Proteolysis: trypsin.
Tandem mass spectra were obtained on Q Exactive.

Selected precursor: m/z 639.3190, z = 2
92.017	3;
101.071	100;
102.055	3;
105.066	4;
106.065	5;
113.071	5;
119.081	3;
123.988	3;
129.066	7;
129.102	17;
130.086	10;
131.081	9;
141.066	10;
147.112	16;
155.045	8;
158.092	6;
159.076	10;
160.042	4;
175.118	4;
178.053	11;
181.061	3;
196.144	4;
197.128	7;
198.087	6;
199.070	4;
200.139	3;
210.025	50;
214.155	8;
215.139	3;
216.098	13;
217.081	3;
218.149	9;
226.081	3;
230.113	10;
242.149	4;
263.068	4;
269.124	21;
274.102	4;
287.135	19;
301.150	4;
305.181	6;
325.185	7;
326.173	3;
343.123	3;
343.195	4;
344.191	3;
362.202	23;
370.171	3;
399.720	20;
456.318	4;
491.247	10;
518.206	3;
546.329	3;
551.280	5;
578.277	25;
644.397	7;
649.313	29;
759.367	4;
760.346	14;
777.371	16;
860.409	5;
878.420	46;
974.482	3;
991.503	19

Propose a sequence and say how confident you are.
- ASQLTQASEGSAK | 0.99

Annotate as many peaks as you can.
147.112 = y1 +K; 218.149 = y2 +A; 305.181 = y3 +S; 362.202 = y4 +G; 491.247 = y5 +E; 578.277 = y6 +S; 649.313 = y7 +A; 777.371 = y8 +Q; 878.420 = y9 +T; 991.503 = y10 +L; 159.076 = b2 +AS; 287.135 = b3 +Q; 129.102 = y1-H2O; 130.086 = y1-NH3; 200.139 = y2-H2O; 344.191 = y4-H2O; 759.367 = y8-H2O; 760.346 = y8-NH3; 860.409 = y9-H2O; 974.482 = y10-NH3; 551.280 = y11-H2O^2; 141.066 = b2-H2O; 269.124 = b3-H2O; 131.081 = a2; 197.128 = internal LT-H2O; 198.087 = internal SQ-H2O; 199.070 = internal SE-H2O; 214.155 = internal QL-CO; 215.139 = internal LT; 216.098 = internal SQ; 217.081 = internal SE; 230.113 = internal TQ; 242.149 = internal QL; 274.102 = internal SEG; 301.150 = internal TQA; 325.185 = internal QLT-H2O; 343.195 = internal QLT; 101.071 = Q immonium; 102.055 = E immonium

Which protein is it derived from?
FeS assembly protein SufD (MSMEI_3044, I7FLB0), residues 2 to 14.

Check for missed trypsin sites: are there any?
Zero missed sites.